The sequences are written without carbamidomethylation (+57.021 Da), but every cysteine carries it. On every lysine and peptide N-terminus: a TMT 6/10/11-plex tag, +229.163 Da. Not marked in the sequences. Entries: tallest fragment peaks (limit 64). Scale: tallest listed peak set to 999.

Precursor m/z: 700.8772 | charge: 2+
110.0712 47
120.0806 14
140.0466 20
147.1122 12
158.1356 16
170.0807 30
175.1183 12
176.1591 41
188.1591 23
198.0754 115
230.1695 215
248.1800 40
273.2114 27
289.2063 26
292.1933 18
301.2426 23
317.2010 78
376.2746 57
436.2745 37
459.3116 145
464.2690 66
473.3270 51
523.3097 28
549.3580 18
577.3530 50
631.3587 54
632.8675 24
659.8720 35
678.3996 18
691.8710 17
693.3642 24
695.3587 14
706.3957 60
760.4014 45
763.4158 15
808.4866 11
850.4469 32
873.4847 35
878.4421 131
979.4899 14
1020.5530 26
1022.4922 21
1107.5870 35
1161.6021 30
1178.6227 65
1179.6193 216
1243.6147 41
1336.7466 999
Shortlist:
1) SFLEGDM[Oxidation]K	very high
PTMs: oxidation on M7
Calculated mass: 1399.7423 Da
Mass error: -1.7 ppm
Matched intensity: 37%
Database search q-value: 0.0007
Protein match: Endophilin-B1 (NEMVEDRAFT_v1g169360, A7SDK8)
Residues: 149-156
Organism: Nematostella vectensis
Measured neutral mass: 1399.740 Da
Explained peaks: Imm-F 120.0806; whole tag 230.1695; a1 289.2063; b1 317.2010; y1 376.2746; a2 436.2745; y2-CH4SO 459.3116; b2 464.2690; y2 523.3097; a3 549.3580; b3 577.3530; y4-CH4SO 631.3587; a4 678.3996; p-H2O++ 691.8710; y4 695.3587; b4 706.3957; y5-CH4SO 760.4014; b5 763.4158; a6 850.4469; y6-CH4SO 873.4847; b6 878.4421; y7-CH4SO 1020.5530

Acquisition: The sample derives from Nematostella vectensis. Sample conditions: material: decellularized mesoglea (extracellular matrix). Protease: trypsin. The spectra were recorded on Q Exactive.